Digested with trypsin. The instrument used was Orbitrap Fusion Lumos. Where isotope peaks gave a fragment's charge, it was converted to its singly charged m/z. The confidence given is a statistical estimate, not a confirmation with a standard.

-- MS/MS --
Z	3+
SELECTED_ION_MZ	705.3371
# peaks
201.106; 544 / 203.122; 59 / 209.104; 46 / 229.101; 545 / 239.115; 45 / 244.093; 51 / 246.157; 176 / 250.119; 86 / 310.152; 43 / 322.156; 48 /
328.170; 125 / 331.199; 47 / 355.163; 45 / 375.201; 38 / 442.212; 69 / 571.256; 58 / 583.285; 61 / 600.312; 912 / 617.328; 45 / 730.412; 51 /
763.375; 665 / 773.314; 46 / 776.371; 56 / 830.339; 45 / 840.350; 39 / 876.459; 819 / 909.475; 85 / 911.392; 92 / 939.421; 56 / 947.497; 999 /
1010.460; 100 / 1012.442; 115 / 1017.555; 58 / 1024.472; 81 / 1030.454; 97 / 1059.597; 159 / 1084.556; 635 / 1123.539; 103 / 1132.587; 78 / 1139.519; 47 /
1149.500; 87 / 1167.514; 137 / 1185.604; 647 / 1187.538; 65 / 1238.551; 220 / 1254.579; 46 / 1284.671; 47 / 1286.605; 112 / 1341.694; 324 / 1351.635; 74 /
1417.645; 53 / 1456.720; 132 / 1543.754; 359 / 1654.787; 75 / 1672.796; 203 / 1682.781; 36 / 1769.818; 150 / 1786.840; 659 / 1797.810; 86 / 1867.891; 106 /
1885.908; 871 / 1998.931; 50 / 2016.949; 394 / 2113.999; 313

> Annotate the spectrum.
m/z 246.157: y2 +AR
m/z 375.201: y3 +E
m/z 600.312: y5 +PQ
m/z 763.375: y6 +Y
m/z 876.459: y7 +L
m/z 947.497: y8 +A
m/z 1084.556: y9 +H
m/z 1185.604: y10 +T
m/z 1284.671: y11 +V
m/z 1341.694: y12 +G
m/z 1456.720: y13 +D
m/z 1543.754: y14 +S
m/z 1672.796: y15 +E
m/z 1786.840: y16 +N
m/z 1885.908: y17 +V
m/z 2016.949: y18 +M
m/z 229.101: b2 +PM
m/z 328.170: b3 +V
m/z 442.212: b4 +N
m/z 571.256: b5 +E
m/z 773.314: b7 +SD
m/z 830.339: b8 +G
m/z 1030.454: b10 +VT
m/z 1167.514: b11 +H
m/z 1238.551: b12 +A
m/z 1351.635: b13 +L
m/z 583.285: y5-NH3
m/z 1654.787: y15-H2O
m/z 1769.818: y16-NH3
m/z 1867.891: y17-H2O
m/z 1998.931: y18-H2O
m/z 911.392: b9-H2O
m/z 1012.442: b10-H2O
m/z 1149.500: b11-H2O
m/z 201.106: a2
m/z 1139.519: a11
m/z 2113.999: precursor
m/z 209.104: internal HA
m/z 239.115: internal TH
m/z 244.093: internal NE
m/z 310.152: internal THA
m/z 355.163: internal PQE

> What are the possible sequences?
PMVNESDGVTHALYPQEAR - very high, 99%

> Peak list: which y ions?
y2, y3, y5, y6, y7, y8, y9, y10, y11, y12, y13, y14, y15, y16, y17 and y18.

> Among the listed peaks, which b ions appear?
b2, b3, b4, b5, b7, b8, b10, b11, b12 and b13.